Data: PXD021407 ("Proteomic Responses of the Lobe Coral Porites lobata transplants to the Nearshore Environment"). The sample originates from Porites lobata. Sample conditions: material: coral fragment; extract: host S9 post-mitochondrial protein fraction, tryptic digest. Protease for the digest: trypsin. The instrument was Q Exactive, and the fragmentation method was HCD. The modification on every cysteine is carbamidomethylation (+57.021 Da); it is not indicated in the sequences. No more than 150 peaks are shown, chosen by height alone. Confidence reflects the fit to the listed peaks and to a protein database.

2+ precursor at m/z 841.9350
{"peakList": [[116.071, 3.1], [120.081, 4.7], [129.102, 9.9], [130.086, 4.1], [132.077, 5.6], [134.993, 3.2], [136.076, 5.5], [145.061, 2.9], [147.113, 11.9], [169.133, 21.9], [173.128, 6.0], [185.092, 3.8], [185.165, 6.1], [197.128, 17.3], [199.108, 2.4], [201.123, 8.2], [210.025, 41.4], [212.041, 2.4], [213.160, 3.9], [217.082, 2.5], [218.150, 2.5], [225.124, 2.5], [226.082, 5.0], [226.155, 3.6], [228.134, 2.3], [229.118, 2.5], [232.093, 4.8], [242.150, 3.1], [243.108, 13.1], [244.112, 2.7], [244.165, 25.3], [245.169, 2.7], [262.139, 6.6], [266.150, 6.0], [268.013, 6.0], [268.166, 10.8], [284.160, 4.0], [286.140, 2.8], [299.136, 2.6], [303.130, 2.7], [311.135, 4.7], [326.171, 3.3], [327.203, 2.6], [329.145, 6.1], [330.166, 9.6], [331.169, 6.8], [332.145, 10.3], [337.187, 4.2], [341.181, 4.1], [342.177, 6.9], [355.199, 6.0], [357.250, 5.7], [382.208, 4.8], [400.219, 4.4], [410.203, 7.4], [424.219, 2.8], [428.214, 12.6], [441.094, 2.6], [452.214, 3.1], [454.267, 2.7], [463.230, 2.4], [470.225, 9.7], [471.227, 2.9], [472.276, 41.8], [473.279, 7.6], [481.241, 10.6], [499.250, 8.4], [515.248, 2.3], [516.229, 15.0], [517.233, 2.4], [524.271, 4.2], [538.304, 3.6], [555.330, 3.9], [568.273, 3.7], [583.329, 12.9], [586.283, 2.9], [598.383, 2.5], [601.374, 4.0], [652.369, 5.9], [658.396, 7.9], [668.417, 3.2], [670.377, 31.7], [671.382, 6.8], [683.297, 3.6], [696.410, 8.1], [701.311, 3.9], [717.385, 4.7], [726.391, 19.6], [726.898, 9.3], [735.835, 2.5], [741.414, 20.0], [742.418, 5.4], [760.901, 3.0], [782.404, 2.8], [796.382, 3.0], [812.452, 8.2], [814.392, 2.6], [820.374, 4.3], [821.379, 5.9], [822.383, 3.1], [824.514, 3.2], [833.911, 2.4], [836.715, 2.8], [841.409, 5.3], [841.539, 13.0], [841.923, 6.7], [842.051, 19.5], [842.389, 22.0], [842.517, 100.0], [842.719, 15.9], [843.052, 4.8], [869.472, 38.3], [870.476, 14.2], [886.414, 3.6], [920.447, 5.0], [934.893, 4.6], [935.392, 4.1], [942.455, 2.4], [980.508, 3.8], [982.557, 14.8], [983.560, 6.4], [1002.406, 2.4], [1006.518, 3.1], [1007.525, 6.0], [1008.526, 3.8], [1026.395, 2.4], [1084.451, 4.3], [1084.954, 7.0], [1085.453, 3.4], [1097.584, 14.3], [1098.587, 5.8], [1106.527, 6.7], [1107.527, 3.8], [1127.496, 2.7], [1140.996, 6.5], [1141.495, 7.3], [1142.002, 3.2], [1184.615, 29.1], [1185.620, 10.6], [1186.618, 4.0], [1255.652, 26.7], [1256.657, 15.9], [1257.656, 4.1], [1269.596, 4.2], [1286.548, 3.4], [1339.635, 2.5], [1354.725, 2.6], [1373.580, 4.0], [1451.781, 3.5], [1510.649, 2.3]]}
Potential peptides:
- SGSPVASDIGAAPTPLDK, probability 99%
Elemental formula: C72H119N19O27
Calculated monoisotopic mass: 1681.8523 Da
Bonds covered: 14 of 17
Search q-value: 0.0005
Protein match: Uncharacterized protein (PLOB_00034785, A0ABN8P1V8)
Precursor neutral mass: 1681.855 Da
Order not shown by the fragments: S1-G2, P13-T14, P15-L16
Explained peaks: y1+ (147.113), y2+ (262.139), y4+ (472.276), y6+ (670.377), y7+ (741.414), y8+ (812.452), y9+ (869.472), y10+ (982.557), y11+ (1097.584), y12+ (1184.615), y13+ (1255.652), y14+ (1354.725), y15+ (1451.781), y15++ (726.391), b2+ (145.061), b3+ (232.093), b4+ (329.145), b5+ (428.214), b6+ (499.250), b7+ (586.283), b8+ (701.311), b9+ (814.392), b11+ (942.455), y1-H2O+ (129.102), y1-NH3+ (130.086), y4-H2O+ (454.267), y6-H2O+ (652.369), y15-H2O++ (717.385), y16-H2O++ (760.901), b4-H2O+ (311.135), b5-H2O+ (410.203), b6-H2O+ (481.241), b7-H2O+ (568.273), b8-H2O+ (683.297), b9-H2O+ (796.382), a5+ (400.219), internal-PV-CO (169.133), internal-SP (185.092), internal-PV (197.128), internal-PT (199.108), internal-DI-CO (201.123), internal-DI (229.118), internal-IGA (242.150), internal-SPV-H2O (266.150), internal-PVA (268.166), internal-SPV (284.160), internal-DIG (286.140), internal-PLD (326.171), internal-GSPV (341.181), internal-SPVA (355.199), internal-PVASD (470.225), internal-PTPLD (524.271), internal-PVASD M+1 (471.227), y4+ M+1 (473.279), y6+ M+1 (671.382), y15++ M+1 (726.898), y7+ M+1 (742.418), y9+ M+1 (870.476), y10+ M+1 (983.560), y11+ M+1 (1098.587), y12+ M+1 (1185.620), y12+ M+2 (1186.618), y13+ M+1 (1256.657), y13+ M+2 (1257.656)